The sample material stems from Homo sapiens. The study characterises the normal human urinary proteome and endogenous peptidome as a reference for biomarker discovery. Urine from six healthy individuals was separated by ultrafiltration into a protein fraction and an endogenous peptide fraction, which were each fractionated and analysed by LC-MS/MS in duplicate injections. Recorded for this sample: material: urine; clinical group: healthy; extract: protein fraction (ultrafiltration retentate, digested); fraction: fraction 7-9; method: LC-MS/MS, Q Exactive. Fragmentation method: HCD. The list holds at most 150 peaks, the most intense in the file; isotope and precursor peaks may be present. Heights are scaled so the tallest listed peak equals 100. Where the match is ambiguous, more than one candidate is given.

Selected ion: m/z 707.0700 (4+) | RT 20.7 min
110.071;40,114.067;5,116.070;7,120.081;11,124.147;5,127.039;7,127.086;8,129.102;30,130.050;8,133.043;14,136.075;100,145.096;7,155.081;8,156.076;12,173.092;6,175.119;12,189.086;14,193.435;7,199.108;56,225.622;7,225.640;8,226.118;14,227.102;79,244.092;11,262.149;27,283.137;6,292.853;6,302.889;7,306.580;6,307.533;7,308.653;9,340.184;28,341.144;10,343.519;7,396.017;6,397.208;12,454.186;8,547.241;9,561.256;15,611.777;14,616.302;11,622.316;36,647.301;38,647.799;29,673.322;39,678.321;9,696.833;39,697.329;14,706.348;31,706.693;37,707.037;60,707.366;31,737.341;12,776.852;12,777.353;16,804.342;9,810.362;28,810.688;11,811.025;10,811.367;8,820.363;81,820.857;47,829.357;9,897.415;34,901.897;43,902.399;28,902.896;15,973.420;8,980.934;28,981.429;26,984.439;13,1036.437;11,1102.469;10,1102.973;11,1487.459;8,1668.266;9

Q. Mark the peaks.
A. {"175.119": "y1", "262.149": "y2", "616.302": "y5", "308.653": "y5(2+)", "673.322": "y6", "897.415": "y8", "984.439": "y9", "561.256": "y10(2+)", "611.777": "y11(2+)", "647.301": "y12(2+)", "696.833": "y13(2+)", "776.852": "y14(2+)", "820.363": "y15(2+)", "547.241": "y15(3+)", "901.897": "y16(2+)", "980.934": "y18(2+)", "1102.469": "y20(2+)", "810.362": "y22(3+)", "829.357": "y23(3+)", "227.102": "b2", "340.184": "b3", "397.208": "b4", "622.316": "b6", "737.341": "b7", "1036.437": "y19-17(2+)", "199.108": "a2", "127.086": "int. GP-28", "145.096": "int. AT-28", "155.081": "int. GP", "173.092": "int. AT", "226.118": "int. PQ", "244.092": "int. QD", "283.137": "int. GPQ", "341.144": "int. PQD", "110.071": "H immonium", "133.043": "C(cam) immonium", "136.075": "Y immonium", "647.799": "y12(2+)+i", "697.329": "y13(2+)+i", "777.353": "y14(2+)+i", "902.399": "y16(2+)+i", "902.896": "y16(2+)+2i", "981.429": "y18(2+)+i", "1102.973": "y20(2+)+i"}

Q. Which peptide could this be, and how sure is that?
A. PEIGPQDQGTYSC[+57.0215]VATHSSHGPQESR [very high, 99%]

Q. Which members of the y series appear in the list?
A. y1, y2, y5, y6, y8, y9, y10, y11, y12, y13, y14, y15, y16, y18, y20, y22 and y23.

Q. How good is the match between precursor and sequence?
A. Against the calculated m/z of 707.0690, the error is +1.3 ppm.

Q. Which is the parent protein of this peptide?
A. Advanced glycosylation end product-specific receptor (AGER, Q15109), residues 289 to 314.